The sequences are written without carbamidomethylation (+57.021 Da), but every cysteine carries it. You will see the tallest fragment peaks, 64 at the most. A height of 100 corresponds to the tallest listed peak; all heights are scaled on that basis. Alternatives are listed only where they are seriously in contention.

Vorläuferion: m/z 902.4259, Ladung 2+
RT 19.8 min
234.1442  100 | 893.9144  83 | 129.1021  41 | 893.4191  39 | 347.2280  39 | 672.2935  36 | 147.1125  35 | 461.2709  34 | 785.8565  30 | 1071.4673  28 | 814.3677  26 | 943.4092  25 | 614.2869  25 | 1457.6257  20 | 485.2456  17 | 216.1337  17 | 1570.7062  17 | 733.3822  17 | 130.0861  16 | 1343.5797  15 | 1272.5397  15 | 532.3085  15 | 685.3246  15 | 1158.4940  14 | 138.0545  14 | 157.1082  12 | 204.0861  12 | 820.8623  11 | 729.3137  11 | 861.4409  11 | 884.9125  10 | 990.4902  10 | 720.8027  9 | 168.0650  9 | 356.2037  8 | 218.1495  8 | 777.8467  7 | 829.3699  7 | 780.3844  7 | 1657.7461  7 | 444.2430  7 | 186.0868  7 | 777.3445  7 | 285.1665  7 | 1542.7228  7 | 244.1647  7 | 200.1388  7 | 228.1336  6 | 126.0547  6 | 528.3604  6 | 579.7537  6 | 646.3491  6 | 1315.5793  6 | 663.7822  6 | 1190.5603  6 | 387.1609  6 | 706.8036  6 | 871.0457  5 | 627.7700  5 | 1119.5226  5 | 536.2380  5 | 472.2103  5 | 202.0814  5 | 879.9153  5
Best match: RQAEEAEEQSNANLSK, probability 0.99
PTMs: none
Chemical formula: C71H118N24O31
Precursor mass error: -1.2 ppm
Explained intensity: 89%
Taxon: Homo sapiens
Peaks accounted for: y(1)-18 = 129.1021; y(1)-17 = 130.0861; y(1) = 147.1125; int. NA = 186.0868; int. NL-28 = 200.1388; int. SN = 202.0814; y(2)-18 = 216.1337; int. NL = 228.1336; y(2) = 234.1442; b(2) = 285.1665; y(3) = 347.2280; b(3) = 356.2037; int. SNAN = 387.1609; y(4)-17 = 444.2430; y(4) = 461.2709; b(8)^2 = 472.2103; b(4) = 485.2456; y(5) = 532.3085; b(9)^2 = 536.2380; b(10)^2 = 579.7537; b(5) = 614.2869; b(11)-18^2 = 627.7700; y(6) = 646.3491; b(12)-17^2 = 663.7822; b(12)^2 = 672.2935; b(6) = 685.3246; b(13)-17^2 = 720.8027; b(13)^2 = 729.3137; y(7) = 733.3822; b(14)-17^2 = 777.3445; b(14)-17^2 isotope = 777.8467; b(14)^2 = 785.8565; b(7) = 814.3677; b(15)-17^2 = 820.8623; b(15)^2 = 829.3699; y(8) = 861.4409; precursor-18^2 = 893.4191; precursor-17^2 = 893.9144; b(8) = 943.4092; y(9) = 990.4902; b(9) = 1071.4673; y(10) = 1119.5226; b(10) = 1158.4940; y(11) = 1190.5603; b(11) = 1272.5397; a(12) = 1315.5793; b(12) = 1343.5797; b(13) = 1457.6257; b(14) = 1570.7062; b(15) = 1657.7461

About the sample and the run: Biological source: Homo sapiens. Conditions of this sample: method: strong cation exchange fractionation; extract: strong cation exchange peptide fraction; fraction: SCX fraction 3. Peptides were produced with trypsin as the protease. Ions fragmented via HCD.